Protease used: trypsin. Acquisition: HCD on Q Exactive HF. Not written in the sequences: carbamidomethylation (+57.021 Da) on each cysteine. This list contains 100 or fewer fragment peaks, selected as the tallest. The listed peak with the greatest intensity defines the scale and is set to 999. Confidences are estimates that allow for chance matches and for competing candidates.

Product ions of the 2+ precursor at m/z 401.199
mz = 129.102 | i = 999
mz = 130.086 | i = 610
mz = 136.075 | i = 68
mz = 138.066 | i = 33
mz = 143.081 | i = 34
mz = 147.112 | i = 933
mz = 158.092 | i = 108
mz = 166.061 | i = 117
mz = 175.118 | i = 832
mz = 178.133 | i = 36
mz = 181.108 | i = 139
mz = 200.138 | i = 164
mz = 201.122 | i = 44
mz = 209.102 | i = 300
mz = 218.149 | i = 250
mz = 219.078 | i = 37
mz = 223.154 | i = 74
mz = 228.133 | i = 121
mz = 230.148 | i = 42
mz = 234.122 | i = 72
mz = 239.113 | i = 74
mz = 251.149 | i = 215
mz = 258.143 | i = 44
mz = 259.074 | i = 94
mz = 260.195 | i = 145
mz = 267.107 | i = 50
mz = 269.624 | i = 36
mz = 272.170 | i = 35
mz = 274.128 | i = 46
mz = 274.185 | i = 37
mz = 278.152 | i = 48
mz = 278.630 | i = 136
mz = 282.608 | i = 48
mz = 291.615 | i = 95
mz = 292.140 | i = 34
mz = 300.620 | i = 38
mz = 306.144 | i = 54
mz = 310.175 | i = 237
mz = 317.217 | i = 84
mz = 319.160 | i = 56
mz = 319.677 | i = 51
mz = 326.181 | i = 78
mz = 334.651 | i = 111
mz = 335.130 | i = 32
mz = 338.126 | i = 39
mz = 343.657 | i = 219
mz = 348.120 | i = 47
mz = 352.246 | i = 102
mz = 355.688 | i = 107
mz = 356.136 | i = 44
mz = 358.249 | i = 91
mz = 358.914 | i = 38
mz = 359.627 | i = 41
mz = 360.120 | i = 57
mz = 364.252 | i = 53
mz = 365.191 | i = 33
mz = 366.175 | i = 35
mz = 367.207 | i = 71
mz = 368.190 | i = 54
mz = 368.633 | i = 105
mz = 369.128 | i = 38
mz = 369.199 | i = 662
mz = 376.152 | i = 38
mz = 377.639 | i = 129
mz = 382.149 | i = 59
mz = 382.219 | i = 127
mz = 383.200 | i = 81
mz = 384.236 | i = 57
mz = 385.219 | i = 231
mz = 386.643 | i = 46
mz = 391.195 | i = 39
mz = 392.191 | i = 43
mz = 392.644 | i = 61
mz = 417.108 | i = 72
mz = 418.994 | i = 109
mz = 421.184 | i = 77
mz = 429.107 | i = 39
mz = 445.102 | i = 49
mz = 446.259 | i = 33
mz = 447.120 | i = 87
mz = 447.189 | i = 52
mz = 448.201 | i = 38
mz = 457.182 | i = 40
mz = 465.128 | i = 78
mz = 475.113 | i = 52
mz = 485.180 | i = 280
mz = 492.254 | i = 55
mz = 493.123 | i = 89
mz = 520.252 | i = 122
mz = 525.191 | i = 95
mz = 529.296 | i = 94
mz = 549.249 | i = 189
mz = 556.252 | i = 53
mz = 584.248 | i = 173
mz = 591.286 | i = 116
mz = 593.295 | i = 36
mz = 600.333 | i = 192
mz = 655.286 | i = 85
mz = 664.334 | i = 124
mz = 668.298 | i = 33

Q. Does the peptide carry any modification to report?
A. Yes. Modification(s): oxidation on M3.

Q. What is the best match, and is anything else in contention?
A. HAM[Oxidation]EVAK (99%)

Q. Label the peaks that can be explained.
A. y1-H2O = 129.102, y1 = 147.112, parent-CH4SO++ = 369.199, y1-NH3 = 130.086, b2 = 209.102, b4 = 485.180, y2 = 218.149, y6-CH4SO = 600.333, b5 = 584.248, y2-H2O = 200.138, a2 = 181.108, y6 = 664.334, b5-CH4SO = 520.252, b6-CH4SO = 591.286, y5-CH4SO = 529.296, b6 = 655.286, y3 = 317.217, b4-CH4SO = 421.184, a5 = 556.252, int(AM[Oxidation]EV) = 447.189, int(AM[Oxidation]E) = 348.120, b3 = 356.136, y2-NH3 = 201.122, parent-H2O++ = 392.191, a4 = 457.182, b3-H2O = 338.126, int(M[Oxidation]EV) = 376.152, y5 = 593.295, b3-CH4SO = 292.140, y4 = 446.259

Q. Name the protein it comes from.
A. Nebulin (Neb, A0A571BF58), residues 6472 to 6478 (other genes whose proteins hold it: 1).